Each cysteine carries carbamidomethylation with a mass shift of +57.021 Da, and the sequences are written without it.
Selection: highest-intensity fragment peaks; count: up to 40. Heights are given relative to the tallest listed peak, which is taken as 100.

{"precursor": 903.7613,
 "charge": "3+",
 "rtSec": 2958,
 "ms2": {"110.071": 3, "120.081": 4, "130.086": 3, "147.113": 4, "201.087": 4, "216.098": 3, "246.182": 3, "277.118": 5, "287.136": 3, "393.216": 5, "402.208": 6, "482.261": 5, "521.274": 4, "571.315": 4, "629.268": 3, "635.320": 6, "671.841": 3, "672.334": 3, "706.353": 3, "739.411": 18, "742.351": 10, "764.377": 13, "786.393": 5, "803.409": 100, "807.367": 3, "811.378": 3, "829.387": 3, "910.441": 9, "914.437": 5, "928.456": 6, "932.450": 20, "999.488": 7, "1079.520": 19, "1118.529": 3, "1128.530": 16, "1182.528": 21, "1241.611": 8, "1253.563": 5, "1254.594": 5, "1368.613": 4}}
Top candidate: YHEQLTVAEITNACFEPANQM[+15.9949]VK - 0.90
Formula: C117H181N31O39S2; Monoisotopic mass: 2708.2574 Da; Matched intensity: 63%; Protein: Tubulin alpha-1C chain (TUBA1C, Q9BQE3); Position in protein: 282-304; Taxon: Homo sapiens; Neutral mass: 2708.262 Da; Residues whose order the peaks leave open: Y1-C14
Peak labels: 110.071 imm. H, 120.081 imm. F, 130.086 y1-NH3, 147.113 y1, 201.087 int AE, 216.098 int TN, 246.182 y2, 277.118 int FE, 287.136 int TNA, 393.216 y3, 402.208 y7++, 521.274 y4, 635.320 y5, 706.353 y6, 739.411 y7-CH4SO, 803.409 y7, 807.367 b14-NH3++, 811.378 y14-NH3++, 914.437 y8-H2O, 932.450 y8, 1079.520 y9

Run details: Taxonomy: Homo sapiens. MS/MS fragmentation: HCD.